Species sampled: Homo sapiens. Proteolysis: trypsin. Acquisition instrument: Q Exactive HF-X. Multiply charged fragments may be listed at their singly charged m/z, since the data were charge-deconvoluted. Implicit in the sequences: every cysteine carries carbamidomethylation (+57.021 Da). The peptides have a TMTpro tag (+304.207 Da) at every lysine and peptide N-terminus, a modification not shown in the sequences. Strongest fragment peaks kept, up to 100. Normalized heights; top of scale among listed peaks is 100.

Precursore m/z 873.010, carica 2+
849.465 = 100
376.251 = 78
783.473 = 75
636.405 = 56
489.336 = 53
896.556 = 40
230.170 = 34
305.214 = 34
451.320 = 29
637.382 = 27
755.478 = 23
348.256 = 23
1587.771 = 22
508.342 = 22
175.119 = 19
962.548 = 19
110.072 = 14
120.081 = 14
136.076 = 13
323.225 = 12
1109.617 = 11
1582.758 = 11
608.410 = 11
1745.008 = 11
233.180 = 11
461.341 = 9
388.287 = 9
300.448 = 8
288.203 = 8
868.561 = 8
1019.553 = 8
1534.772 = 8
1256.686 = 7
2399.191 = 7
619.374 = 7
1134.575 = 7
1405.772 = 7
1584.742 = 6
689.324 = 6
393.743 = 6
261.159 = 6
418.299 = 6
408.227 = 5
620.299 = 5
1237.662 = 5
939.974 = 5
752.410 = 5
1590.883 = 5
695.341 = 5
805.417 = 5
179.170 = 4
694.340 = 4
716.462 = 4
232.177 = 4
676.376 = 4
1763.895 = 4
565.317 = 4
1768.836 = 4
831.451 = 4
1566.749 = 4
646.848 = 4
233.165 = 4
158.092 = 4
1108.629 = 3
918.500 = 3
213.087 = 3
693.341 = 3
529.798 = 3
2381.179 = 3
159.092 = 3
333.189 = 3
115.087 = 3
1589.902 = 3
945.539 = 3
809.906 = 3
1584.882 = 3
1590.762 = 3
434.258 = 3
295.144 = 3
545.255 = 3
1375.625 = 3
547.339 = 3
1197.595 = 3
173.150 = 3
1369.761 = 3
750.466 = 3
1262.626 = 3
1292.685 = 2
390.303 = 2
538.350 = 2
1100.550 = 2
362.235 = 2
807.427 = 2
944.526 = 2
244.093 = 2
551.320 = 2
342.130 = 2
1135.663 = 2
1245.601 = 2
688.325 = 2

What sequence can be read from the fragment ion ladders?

Precursor m/z 873.010 at 2+ works out to 1744.005 Da neutral mass.

y ladder as read from the C-terminus, with water plus a proton (19.018) as the base:
y1 451.320: +432.302 = K(+304.21)
y2 508.342: +57.022 = G
y3 637.382: +129.040 = E
y4 752.410: +115.028 = D
y5 849.465: +97.055 = P
y6 962.548: +113.083 = L/I
y7 1109.617: +147.069 = F
y8 1256.686: +147.069 = F
y9 1369.761: +113.075 = L/I
What is left from the last y ion to MH+: 375.25 = A with the terminal +304.21

The b ions, taken from the N-terminus, build up from a proton (1.007):
b1 376.251: +375.244 = A with the terminal +304.21
b2 489.336: +113.085 = L/I
b3 636.405: +147.069 = F
b4 783.473: +147.068 = F
b5 896.556: +113.083 = L/I
b7 1108.629: +212.073 = a gap that fits D + P (order open)
What remains between the final b ion and the whole peptide (MH+, less water)? 618.37 = a gap that fits K(+304.21) + W (order open)

AIFFLPDEGK, calculated mass 1744.006 Da, is the peptide that was matched. The masses do not tell L from I, so that choice is not read from the ladders.

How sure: 99%
Peak annotations: y1 451.320, y2 508.342, y3 637.382, y4 752.410, y5 849.465, y6 962.548, y7 1109.617, y8 1256.686, y9 1369.761, b1 376.251, b2 489.336, b3 636.405, b4 783.473, b5 896.556, b7 1108.629, y3-H2O 619.374, y5-H2O 831.451, y9-H2O²⁺ 676.376, a1 348.256, a2 461.341, a3 608.410, a4 755.478, a5 868.561, prec 1745.008, int(PD) 213.087, int(IF-CO) 233.165, int(IF) 261.159, int(FF) 295.144, int(PDE) 342.130, int(IFF) 408.227, immonium F 120.081, whole tag 305.214